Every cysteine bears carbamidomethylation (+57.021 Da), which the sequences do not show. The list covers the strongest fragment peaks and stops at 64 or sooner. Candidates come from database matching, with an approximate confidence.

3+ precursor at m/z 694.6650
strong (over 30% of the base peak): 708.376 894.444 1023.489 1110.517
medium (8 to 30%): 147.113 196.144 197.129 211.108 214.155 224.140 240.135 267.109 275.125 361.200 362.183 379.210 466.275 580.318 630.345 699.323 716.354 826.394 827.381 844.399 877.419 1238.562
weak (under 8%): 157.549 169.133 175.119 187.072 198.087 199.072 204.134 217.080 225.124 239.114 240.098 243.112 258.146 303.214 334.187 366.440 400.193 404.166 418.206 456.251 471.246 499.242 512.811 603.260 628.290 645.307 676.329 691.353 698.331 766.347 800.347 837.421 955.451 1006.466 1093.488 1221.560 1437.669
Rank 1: QLHHEAQQSEGEQNYRK (confidence 0.99)
Molecular formula: C86H132N30O31; Monoisotopic mass: 2080.9675 Da; Intensity explained: 79%; Order taken from the database: Q1-H3, H4-E5
Peak annotations: y1 at 147.11, int EG at 187.07, int SE-H2O at 199.07, a2 at 214.16, int SE at 217.08, b2-H2O at 224.14, b2-NH3 at 225.12, int HE-CO at 239.11, int HE at 267.11, int HH at 275.13, y2 at 303.21, b3-H2O at 361.20, b3-NH3 at 362.18, b3 at 379.21, int HHE at 404.17, y3 at 466.28, b4-NH3 at 499.24, y4 at 580.32, b5-NH3 at 628.29, b5 at 645.31, y5-NH3 at 691.35, b6-H2O at 698.33, b6-NH3 at 699.32, y5 at 708.38, b6 at 716.35, b14-NH3^2 at 800.35, b7-H2O at 826.39, b7-NH3 at 827.38, y6 at 837.42, b7 at 844.40, y7-NH3 at 877.42, y7 at 894.44, b8-NH3 at 955.45, y8-NH3 at 1006.47, y8 at 1023.49, y9-NH3 at 1093.49, y9 at 1110.52, y10-NH3 at 1221.56, y10 at 1238.56, y12 at 1437.67

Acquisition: Source species: Homo sapiens. Experimental condition: material: cell line; strain: OVCAR5. Enzymatic digestion was performed using trypsin. Frag. method: HCD.